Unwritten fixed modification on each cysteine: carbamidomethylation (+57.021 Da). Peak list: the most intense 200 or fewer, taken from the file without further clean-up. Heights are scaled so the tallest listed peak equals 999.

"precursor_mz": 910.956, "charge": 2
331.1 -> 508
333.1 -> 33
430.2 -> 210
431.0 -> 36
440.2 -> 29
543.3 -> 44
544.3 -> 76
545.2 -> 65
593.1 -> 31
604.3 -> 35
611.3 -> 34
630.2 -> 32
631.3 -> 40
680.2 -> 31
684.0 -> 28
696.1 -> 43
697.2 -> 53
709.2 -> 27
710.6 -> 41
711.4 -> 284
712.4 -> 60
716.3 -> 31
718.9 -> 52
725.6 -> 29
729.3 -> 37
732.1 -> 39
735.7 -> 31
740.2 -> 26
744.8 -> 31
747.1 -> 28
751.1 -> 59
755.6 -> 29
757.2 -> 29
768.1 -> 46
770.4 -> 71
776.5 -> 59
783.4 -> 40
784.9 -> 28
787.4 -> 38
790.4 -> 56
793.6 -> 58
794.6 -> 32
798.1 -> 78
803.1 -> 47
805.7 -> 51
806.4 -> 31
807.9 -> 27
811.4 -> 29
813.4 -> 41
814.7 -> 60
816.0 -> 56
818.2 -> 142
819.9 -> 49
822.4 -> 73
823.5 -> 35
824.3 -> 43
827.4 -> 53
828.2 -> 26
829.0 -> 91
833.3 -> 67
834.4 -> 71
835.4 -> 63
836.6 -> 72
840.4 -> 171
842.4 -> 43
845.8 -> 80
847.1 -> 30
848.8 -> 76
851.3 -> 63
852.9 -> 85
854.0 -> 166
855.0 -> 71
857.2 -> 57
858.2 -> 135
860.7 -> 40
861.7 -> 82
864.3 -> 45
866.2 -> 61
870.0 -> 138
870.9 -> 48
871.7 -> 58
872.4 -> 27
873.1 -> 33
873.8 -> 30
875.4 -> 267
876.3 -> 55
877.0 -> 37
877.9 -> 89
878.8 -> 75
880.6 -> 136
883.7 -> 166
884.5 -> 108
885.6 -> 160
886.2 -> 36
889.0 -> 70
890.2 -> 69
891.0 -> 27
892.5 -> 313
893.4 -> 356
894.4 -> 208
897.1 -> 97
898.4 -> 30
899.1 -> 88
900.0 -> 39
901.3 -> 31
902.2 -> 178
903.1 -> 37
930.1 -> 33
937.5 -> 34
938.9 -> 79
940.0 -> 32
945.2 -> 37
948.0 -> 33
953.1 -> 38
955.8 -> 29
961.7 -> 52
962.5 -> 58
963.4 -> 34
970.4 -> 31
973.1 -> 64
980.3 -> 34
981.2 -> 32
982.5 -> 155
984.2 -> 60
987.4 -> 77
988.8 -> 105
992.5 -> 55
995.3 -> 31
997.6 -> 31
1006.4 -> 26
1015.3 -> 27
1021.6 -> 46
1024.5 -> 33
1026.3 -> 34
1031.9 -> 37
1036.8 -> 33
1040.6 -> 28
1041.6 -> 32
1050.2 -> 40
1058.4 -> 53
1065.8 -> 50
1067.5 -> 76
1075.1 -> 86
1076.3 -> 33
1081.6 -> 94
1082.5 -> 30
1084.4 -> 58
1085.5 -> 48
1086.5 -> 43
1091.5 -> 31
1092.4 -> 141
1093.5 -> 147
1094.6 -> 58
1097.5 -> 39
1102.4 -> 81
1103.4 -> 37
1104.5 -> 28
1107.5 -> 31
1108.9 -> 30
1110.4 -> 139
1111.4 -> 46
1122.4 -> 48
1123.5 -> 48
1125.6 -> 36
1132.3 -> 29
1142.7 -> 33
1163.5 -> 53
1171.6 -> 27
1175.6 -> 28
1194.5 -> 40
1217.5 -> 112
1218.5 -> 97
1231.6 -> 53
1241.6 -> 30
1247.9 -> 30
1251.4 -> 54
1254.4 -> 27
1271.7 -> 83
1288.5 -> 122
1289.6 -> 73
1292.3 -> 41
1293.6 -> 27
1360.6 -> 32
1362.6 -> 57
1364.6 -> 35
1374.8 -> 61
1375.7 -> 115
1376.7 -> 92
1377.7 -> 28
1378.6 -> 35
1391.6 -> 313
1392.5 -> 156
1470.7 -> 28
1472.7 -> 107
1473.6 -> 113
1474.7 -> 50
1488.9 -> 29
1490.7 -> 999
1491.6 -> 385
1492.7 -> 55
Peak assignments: 1490.7 = b14 | 331.1 = y3 | 1491.6 = b14 13C | 1391.6 = b13 | 711.4 = y7 | 875.4 = y16 2+ | 430.2 = y4 | 902.2 = precursor-H2O 2+ | 840.4 = y8 | 1392.5 = b13 13C | 1093.5 = b10-NH3 | 1092.4 = b10-H2O | 1110.4 = b10 | 1288.5 = y12 | 1375.7 = y13 | 1473.6 = b14-NH3 | 1217.5 = y11 | 1472.7 = b14-H2O | 1218.5 = y11 13C | 1376.7 = y13 13C | 1102.4 = y10 | 1289.6 = y12 13C | 712.4 = y7 13C | 1094.6 = b10-NH3 13C | 1474.7 = b14-NH3 13C | 1111.4 = b10 13C | 543.3 = y5 | 1103.4 = y10 13C | 604.3 = b6 | 333.1 = b3 | 1470.7 = y14-H2O
Call: ANFLSADDFEPALVPSK - 99%
Modified residues: none
Monoisotopic mass: 1819.8992 Da
Bonds covered: 11 of 16
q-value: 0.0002

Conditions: Protease used: trypsin. The method of fragmentation was CID. Expect fragment mass errors of up to 0.5 m/z.